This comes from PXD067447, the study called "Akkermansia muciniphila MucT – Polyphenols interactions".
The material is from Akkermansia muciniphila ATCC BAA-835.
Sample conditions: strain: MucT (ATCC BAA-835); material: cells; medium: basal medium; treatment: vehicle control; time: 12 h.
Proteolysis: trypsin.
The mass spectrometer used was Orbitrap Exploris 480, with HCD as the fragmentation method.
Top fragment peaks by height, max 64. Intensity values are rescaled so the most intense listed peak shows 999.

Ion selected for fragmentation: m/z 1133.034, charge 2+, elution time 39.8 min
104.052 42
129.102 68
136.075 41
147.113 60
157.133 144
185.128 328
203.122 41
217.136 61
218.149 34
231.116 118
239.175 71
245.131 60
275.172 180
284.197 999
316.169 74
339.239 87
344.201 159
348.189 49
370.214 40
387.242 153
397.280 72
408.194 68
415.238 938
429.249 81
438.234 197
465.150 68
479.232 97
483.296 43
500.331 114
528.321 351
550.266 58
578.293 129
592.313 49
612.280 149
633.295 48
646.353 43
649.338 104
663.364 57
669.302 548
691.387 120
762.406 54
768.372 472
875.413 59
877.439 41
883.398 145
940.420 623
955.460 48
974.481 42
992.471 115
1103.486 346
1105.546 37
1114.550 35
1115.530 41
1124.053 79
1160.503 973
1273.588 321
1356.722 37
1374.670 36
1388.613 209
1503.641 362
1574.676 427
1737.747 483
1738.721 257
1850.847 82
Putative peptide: AIVMIYADDLGYGDVGC(+71.04)YGAK (0.90)
Modified residues: propionamide on C17 | Elemental formula: C101H153N23O32S2 | Monoisotopic mass: 2264.0493 Da | Taxon: Akkermansia muciniphila | Measured neutral mass: 2264.053 Da
Marked peaks:
284.20 b3
1160.50 y11
415.24 b4
940.42 y9
669.30 y6
1737.75 y16
768.37 y7
1574.68 y15
1503.64 y14
528.32 b5
1103.49 y10
185.13 b2
1273.59 y12
1388.61 y13
438.23 y4
275.17 y3
344.20 internal IVM
387.24 a4
612.28 y5
883.40 y8
157.13 a2
691.39 b6
231.12 internal VM
992.47 b9
479.23 internal MIYA
408.19 internal MIY
129.10 y1-H2O
217.14 internal MI-CO
147.11 y1
245.13 internal MI
348.19 internal IYA
104.05 imm. M
136.08 imm. Y
203.12 internal VM-CO
218.15 y2